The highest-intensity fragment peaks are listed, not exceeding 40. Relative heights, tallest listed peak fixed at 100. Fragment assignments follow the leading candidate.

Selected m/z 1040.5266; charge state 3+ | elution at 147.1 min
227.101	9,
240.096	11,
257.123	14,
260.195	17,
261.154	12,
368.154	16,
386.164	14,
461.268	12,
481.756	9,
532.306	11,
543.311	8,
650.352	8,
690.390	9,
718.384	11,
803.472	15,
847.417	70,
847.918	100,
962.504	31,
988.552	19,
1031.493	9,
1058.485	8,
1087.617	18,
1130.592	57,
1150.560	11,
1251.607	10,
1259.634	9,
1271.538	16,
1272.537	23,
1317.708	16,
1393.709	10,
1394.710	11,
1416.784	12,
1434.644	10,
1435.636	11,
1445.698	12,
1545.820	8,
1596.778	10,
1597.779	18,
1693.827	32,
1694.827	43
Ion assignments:
m/z 261.15: y3 +GGK
m/z 461.27: y5 +SL
m/z 532.31: y6 +A
m/z 718.38: y7 +W
m/z 962.50: y9 +PF
m/z 481.76: y9^2+
m/z 1130.59: y11 +PA
m/z 1259.63: y12 +E
m/z 1445.70: y14 +GE
m/z 690.39: b6
m/z 803.47: b7 +L
m/z 988.55: b10 +GGA
m/z 1087.62: b11 +V
m/z 1317.71: b13 +TE
m/z 1416.78: b14 +V
m/z 1545.82: b15 +E
m/z 650.35: b13-H2O^2+
Proposed peptides:
* RYVASLLGGAVTEVEEGEEPAPFWASLGGK | 0.99
Mods: none | Elemental formula: C141H215N35O45 | Theoretical neutral mass: 3118.5611 Da | Precursor error: -1.0 ppm | Share of listed intensity explained: 36% | Backbone bonds with an ion: 15 of 29 | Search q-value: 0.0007 | Protein match: Scinderin like a (scinla, A0A671V506) | Position in protein: 562-591

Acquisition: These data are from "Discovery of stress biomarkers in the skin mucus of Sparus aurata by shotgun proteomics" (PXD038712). In terms of species, the sample is from Sparus aurata. Recorded for this sample: material: skin mucus; treatment: hypoxia. Digestion of the proteins employed trypsin. Source instrument: Q Exactive.